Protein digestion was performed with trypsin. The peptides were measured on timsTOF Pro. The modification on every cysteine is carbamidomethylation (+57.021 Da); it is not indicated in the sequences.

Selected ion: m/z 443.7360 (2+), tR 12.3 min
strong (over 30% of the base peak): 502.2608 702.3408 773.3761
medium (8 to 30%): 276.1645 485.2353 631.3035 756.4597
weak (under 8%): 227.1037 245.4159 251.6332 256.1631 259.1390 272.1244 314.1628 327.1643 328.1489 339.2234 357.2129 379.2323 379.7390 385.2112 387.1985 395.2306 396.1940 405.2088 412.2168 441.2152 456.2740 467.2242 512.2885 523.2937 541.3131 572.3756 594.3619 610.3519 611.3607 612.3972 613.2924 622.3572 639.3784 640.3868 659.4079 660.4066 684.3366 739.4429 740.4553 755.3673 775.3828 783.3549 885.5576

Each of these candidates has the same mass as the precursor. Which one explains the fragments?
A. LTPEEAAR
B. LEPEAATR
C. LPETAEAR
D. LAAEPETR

Answer: D
Matches among the b and y ions: 2 for A, 3 for B, 2 for C and 10 for D.

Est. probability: 99%
Assigned peaks:
* 276.1645 = y2
* 405.2088 = y3
* 502.2608 = y4
* 251.6332 = y4++
* 631.3035 = y5
* 702.3408 = y6
* 773.3761 = y7
* 387.1985 = y7++
* 256.1631 = b3
* 385.2112 = b4
* 259.1390 = y2-NH3
* 485.2353 = y4-NH3
* 613.2924 = y5-H2O
* 684.3366 = y6-H2O
* 755.3673 = y7-H2O
* 357.2129 = a4
* 227.1037 = internal EP
* 272.1244 = internal AAE
* 328.1489 = internal PET
Probable co-eluting peptide: KPSVQVVK/2 at m/z 442.78, with y5 572.3756, b6 639.3784, y6 659.4079, y7 756.4597